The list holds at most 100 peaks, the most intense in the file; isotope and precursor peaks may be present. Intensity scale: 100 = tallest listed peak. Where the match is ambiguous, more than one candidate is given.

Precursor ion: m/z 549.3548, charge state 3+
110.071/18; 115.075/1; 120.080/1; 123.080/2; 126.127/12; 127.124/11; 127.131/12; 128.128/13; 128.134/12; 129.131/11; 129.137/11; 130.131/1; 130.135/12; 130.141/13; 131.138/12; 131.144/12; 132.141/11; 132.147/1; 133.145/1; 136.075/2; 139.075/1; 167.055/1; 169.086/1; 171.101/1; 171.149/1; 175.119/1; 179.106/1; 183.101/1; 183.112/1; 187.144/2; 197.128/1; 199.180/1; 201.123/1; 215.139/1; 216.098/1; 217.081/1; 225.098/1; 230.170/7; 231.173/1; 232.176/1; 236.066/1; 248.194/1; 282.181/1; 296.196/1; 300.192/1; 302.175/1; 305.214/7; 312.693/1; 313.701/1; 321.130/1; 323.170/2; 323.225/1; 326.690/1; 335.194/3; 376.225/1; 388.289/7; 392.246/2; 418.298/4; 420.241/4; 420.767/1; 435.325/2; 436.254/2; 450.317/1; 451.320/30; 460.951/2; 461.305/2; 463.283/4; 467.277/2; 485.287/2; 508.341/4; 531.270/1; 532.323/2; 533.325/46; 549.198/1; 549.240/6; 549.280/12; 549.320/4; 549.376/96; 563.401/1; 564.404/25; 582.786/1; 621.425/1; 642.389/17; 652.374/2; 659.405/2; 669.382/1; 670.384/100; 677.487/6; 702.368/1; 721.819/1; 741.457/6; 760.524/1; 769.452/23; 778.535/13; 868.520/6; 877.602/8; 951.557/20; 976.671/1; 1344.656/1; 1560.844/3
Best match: [+304.2071]-LDHVVTIIK[+304.2071]
Posterior probability: 0.99
Also possible: none
Modifications: a TMTpro tag on the N-terminus and a TMTpro tag on K9 | Formula: C64[13C]14H134N14[15N]4O19 | Monoisotopic mass: 1645.0424 Da | Backbone bonds with an ion: 8 of 8 | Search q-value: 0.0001
Peak annotations: b3 670.384 | b2 533.325 | y1 451.320 | y2 564.404 | b4 769.452 | b6-H2O 951.557 | immonium H 110.071 | a3 642.389 | y4 778.535 | tag reporter 128.128 | tag reporter 130.141 | tag reporter 128.134 | tag reporter 131.144 | tag reporter 126.127 | tag reporter 131.138 | tag reporter 127.131 | tag reporter 130.135 | tag reporter 127.124 | tag reporter 129.137 | tag reporter 132.141 | tag reporter 129.131 | y5 877.602 | tag ion 305.214 | b5 868.520 | a4 741.457 | y3 677.487 | b1 418.298 | b6 2+ 485.287 | internal TI-CO 187.144 | b3-H2O 652.374 | internal VT 201.123 | b4-H2O 2+ 376.225 | internal VVT-H2O 282.181 | internal TI 215.139 | b3-H2O 2+ 326.690 | tag reporter 133.145 | y4-H2O 760.524 | internal VVT 300.192 | tag reporter 130.131 | internal VT-H2O 183.112 | tag reporter 132.147 | y6 976.671 | internal TI-H2O 197.128

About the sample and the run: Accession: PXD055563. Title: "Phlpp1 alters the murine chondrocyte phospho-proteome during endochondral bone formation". The material is from Mus musculus. The sample: material: chondrocytes; extract: phosphopeptide enriched (Fe-NTA); fraction: 05. Peptides were generated by digestion with trypsin. Note that the instrument was Orbitrap Fusion Lumos.